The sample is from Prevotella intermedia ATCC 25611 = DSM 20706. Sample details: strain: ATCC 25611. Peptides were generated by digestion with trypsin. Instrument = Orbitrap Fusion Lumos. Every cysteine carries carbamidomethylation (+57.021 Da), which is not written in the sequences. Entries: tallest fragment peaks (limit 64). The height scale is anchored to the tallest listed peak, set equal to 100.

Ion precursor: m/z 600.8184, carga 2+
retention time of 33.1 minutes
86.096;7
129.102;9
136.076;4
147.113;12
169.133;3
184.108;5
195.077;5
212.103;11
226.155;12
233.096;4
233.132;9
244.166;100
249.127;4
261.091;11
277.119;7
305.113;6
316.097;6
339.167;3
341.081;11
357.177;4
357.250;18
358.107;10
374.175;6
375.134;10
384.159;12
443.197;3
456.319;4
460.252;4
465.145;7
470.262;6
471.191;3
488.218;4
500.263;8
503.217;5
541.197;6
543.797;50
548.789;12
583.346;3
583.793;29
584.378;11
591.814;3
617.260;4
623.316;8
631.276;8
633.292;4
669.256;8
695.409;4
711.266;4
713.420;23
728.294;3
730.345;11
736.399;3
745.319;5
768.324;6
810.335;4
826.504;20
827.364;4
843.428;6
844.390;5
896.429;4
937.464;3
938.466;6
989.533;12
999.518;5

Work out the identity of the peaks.
147.113 [y1 +K], 244.166 [y2 +P], 357.250 [y3 +L], 456.319 [y4 +V], 584.378 [y5 +Q], 713.420 [y6 +E], 826.504 [y7 +I], 989.533 [y8 +M[+31.9898]], 543.797 [y9²⁺ +P], 212.103 [b2 +NP], 375.134 [b3 +M[+31.9898]], 488.218 [b4 +I], 617.260 [b5 +E], 745.319 [b6 +Q], 844.390 [b7 +V], 129.102 [y1-H2O], 226.155 [y2-H2O], 695.409 [y6-H2O], 195.077 [b2-NH3], 358.107 [b3-NH3], 471.191 [b4-NH3], 728.294 [b6-NH3], 827.364 [b7-NH3], 184.108 [a2], 591.814 [precursor-H2O²⁺], 233.096 [int(PM[+31.9898]-CO)], 261.091 [int(PM[+31.9898])], 339.167 [int(EQV-H2O)], 357.177 [int(EQV)], 374.175 [int(PM[+31.9898]I)], 470.262 [int(IEQV)], 503.217 [int(PM[+31.9898]IE)], 631.276 [int(PM[+31.9898]IEQ)], 730.345 [int(PM[+31.9898]IEQV)], 86.096 [imm L/I]

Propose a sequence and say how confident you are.
NPM[+31.9898]IEQVLPK (prob. 90%)

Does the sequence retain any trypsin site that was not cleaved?
No missed sites.

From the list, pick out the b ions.
b2, b3, b4, b5, b6 and b7.

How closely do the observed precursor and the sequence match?
Compared with the calculated m/z (600.8183), the error amounts to +0.2 ppm.

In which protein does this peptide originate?
DUF4412 domain-containing protein (CTI16_10410, A0A2G8I1T1), residues 144 to 153 (other genes whose proteins hold it: 12).